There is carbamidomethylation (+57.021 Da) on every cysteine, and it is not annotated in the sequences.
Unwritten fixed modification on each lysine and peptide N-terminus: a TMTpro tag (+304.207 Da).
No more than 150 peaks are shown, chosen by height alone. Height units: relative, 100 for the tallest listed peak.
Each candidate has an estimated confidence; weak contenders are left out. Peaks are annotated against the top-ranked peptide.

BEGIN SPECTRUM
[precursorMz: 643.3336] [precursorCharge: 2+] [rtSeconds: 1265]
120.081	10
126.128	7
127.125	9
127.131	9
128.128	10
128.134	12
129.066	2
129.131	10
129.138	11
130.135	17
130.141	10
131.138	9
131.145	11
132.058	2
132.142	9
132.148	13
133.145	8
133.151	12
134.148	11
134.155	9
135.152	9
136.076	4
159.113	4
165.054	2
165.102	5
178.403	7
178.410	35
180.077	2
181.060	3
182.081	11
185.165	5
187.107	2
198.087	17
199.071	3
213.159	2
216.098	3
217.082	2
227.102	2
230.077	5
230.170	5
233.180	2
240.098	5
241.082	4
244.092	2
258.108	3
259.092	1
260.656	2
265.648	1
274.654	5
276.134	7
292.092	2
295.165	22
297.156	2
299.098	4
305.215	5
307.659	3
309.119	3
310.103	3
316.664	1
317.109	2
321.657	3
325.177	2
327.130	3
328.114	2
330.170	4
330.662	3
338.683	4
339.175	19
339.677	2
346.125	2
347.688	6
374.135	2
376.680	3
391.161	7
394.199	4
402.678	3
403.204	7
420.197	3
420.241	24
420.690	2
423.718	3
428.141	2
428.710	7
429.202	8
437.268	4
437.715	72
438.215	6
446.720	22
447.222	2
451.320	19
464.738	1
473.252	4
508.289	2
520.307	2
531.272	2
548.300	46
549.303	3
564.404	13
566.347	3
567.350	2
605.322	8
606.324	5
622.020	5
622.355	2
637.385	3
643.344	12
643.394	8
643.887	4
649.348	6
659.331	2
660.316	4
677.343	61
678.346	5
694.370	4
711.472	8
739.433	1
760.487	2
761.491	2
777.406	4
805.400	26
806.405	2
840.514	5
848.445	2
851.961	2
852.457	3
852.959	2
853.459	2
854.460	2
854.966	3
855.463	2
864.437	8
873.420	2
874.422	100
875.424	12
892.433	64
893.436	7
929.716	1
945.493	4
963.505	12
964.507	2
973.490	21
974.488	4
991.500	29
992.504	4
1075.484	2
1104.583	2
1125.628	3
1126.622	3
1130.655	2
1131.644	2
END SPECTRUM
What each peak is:
ion	m/z
y1	182.081
y2	295.165
b1	420.241
b2	548.300
b3	677.343
b4	805.400
b5	892.433
b6	991.500
b7	1104.583
b2-NH3	531.272
b3-H2O	659.331
b3-NH3	660.316
b5-H2O	874.422
b6-H2O	973.490
a2	520.307
a3	649.348
a4	777.406
a5	864.437
a6	963.505
internal SV-CO	159.113
internal VI-CO	185.165
internal SV	187.107
internal QS-H2O	198.087
internal VI	213.159
internal QS	216.098
internal QE-H2O	240.098
internal QE	258.108
Y immonium	136.076
whole tag	305.215
tag reporter	126.128
tag reporter	127.125
tag reporter	127.131
tag reporter	128.128
tag reporter	128.134
tag reporter	129.131
tag reporter	129.138
tag reporter	130.135
tag reporter	130.141
tag reporter	131.138
tag reporter	131.145
tag reporter	132.142
tag reporter	132.148
tag reporter	133.145
tag reporter	133.151
tag reporter	134.148
tag reporter	134.155
tag reporter	135.152
b2 iso1	549.303
b3 iso1	678.346
b4 iso1	806.405
b5-H2O iso1	875.424
b5 iso1	893.436
a6 iso1	964.507
b6-H2O iso1	974.488
b6 iso1	992.504
Candidate sequences:
#1 DQEQSVIY	99%
Molecular formula: C50[13C]7H89N11[15N]2O20; Monoisotopic mass: 1284.6522 Da; Protein: Clustered mitochondria protein homolog (CLUH, O75153); Location: 495-502; Taxon: Homo sapiens

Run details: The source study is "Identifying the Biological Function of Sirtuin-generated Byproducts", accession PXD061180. The origin of the sample is Homo sapiens. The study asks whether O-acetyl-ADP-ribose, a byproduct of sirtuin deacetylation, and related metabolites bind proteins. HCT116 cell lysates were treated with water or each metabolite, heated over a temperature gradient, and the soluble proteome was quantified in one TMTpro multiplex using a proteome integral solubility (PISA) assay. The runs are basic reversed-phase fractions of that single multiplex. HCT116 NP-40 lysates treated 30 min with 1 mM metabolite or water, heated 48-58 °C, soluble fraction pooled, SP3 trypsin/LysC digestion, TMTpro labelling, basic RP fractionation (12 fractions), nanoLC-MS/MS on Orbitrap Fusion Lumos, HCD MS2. Sample conditions: strain: HCT116; material: cell lysate; extract: soluble fraction after 48-58 °C heat gradient; multiplexed treatments: water control, O-acetyl-ADP-ribose, ADP-ribose, nicotinamide, NAD, AMP (1 mM each). Digestion protease: trypsin. Acquisition: HCD on Orbitrap Fusion Lumos.